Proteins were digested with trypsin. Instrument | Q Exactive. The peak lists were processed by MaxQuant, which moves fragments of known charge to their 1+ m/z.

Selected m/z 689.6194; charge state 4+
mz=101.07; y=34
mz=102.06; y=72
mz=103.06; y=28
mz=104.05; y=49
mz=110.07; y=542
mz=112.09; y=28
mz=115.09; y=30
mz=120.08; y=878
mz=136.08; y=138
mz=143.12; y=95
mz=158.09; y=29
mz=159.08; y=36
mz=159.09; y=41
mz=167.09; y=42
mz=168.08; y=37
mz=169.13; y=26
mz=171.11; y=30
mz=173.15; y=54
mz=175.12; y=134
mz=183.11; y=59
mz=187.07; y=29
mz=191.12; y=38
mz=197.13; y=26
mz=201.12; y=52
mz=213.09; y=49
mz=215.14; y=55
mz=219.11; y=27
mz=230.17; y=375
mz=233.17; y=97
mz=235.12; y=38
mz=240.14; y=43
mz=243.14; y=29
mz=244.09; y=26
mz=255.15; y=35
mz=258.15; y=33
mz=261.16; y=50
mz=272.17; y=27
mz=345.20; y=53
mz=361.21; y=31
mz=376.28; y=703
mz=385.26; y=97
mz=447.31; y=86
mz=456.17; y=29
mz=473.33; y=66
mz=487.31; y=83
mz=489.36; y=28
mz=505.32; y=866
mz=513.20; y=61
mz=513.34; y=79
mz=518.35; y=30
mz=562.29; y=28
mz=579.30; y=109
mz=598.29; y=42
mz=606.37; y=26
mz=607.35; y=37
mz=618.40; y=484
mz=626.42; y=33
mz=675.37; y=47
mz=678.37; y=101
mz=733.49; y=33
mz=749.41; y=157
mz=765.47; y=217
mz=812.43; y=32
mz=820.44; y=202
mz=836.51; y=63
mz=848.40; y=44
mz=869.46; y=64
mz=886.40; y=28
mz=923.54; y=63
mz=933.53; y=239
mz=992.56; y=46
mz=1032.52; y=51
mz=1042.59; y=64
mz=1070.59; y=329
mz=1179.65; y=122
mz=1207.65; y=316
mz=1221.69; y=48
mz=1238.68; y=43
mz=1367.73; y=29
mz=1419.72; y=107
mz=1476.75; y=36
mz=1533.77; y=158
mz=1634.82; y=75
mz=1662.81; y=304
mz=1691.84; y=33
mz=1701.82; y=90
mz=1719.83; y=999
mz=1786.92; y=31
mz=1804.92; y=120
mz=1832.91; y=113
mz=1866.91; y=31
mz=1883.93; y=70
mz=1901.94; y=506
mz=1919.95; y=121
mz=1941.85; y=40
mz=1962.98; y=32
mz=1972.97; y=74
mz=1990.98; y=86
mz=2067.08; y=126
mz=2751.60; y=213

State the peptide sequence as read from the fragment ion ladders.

The precursor sits at m/z 689.6194 with charge 4+, so the neutral mass is 2754.448 Da.

With water plus a proton (19.018) as the starting point, the y ladder from the C-terminus reads:
y1 376.28: +357.26 = K(+229.16)
y2 505.32: +129.04 = E
y3 618.40: +113.08 = L/I
y4 765.47: +147.07 = F
y5 836.51: +71.04 = A
y6 923.54: +87.03 = S
Subtracting the last y ion from MH+: 1831.92 = a gap of unknown composition

b-ion ladder, read starting at the N-terminus, from a single proton (1.007):
b1 345.20: +344.19 = D with the terminal +229.16
b3 579.30: +234.10 = a gap that could be A + Y, or F + S, or H + P
b4 678.37: +99.07 = V
b5 749.41: +71.04 = A
b6 820.44: +71.03 = A
b7 933.53: +113.09 = L/I
b8 1070.59: +137.06 = H
b9 1207.65: +137.06 = H
b11 1419.72: +212.07 = a gap that could be D + P
b12 1476.75: +57.03 = G
b13 1533.77: +57.02 = G
b14 1662.81: +129.04 = E
b15 1719.83: +57.02 = G
b16 1832.91: +113.08 = L/I
b17 1919.95: +87.04 = S
b18 1990.98: +71.03 = A

Together the steps give [TMT6plex]-D[gap 234.10]VAALHH[gap 212.07]GGEGLSAFLEK[TMT6plex], with each open stretch written as its mass. Read L as L or I.

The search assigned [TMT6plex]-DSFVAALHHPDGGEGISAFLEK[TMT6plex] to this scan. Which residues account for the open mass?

The gap of 234.10 is SF, calculated 234.100.
The gap of 212.07 is PD, calculated 212.080.
Its calculated mass is 2754.438 Da, and the precursor gives 2754.448.

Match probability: 99%
Assignments: imm(E) = 102.06, imm(H) = 110.07, imm(F) = 120.08, int. VA-CO = 143.12, int. SA = 159.08, int. VA = 171.11, int. IS-H2O = 183.11, int. GE = 187.07, int. AF-CO = 191.12, int. IS = 201.12, int. PD = 213.09, int. LE-CO = 215.14, int. AF = 219.11, intact tag = 230.17, int. FL-CO = 233.17, int. HP = 235.12, int. GIS-H2O = 240.14, int. LE = 243.14, int. GGE = 244.09, int. GIS = 258.15, int. FL = 261.16, b1 = 345.20, y1 = 376.28, int. PDGGE = 456.17, y2-H2O = 487.31, y2 = 505.32, int. PDGGEG = 513.20, b3 = 579.30, y3 = 618.40, b4 = 678.37, b5 = 749.41, y4 = 765.47, b6 = 820.44, y5 = 836.51, y6 = 923.54, b7 = 933.53, a8 = 1042.59, b8 = 1070.59, a9 = 1179.65, b9 = 1207.65, b11 = 1419.72, b12 = 1476.75, b13 = 1533.77, a14 = 1634.82, b14 = 1662.81, a15 = 1691.84, b15-H2O = 1701.82, b15 = 1719.83, y15-H2O = 1804.92, b16 = 1832.91, b17-H2O = 1901.94, b17 = 1919.95, a18 = 1962.98, b18-H2O = 1972.97, b18 = 1990.98